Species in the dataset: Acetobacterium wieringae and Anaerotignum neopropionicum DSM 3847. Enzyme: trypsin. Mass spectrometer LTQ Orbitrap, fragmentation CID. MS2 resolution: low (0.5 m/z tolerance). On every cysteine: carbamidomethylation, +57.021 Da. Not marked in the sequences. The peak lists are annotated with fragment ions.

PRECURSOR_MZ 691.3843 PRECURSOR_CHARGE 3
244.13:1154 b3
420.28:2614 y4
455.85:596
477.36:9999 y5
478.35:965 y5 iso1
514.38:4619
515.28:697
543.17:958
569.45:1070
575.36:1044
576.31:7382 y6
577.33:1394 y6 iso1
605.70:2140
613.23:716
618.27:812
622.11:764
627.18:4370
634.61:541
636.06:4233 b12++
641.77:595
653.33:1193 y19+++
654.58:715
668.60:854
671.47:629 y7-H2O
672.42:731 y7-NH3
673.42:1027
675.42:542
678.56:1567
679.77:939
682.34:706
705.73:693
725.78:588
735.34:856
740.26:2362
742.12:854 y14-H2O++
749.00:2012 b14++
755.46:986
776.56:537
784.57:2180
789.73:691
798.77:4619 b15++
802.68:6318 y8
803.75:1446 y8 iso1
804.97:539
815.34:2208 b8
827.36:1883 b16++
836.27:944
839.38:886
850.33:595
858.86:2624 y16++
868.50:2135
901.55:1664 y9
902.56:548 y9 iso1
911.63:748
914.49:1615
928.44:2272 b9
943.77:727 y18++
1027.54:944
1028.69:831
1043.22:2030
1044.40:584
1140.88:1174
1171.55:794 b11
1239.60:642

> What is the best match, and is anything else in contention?
DAGLSKNELDKVILVGGSTR, very high, 99%

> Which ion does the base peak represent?
The peak at m/z 477.36 is assigned to y5, which represents the last 5 residues (GGSTR), charge 1+.

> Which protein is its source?
Chaperone protein DnaK (dnaK, A0ABY6HHA2, Acetobacterium wieringae), residues 299 to 318 (not unique: other genes encoding it, 1).

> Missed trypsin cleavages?
2 in total, after K6 and K11.

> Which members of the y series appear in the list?
y4, y5, y6, y8, y9, y16, y18 and y19.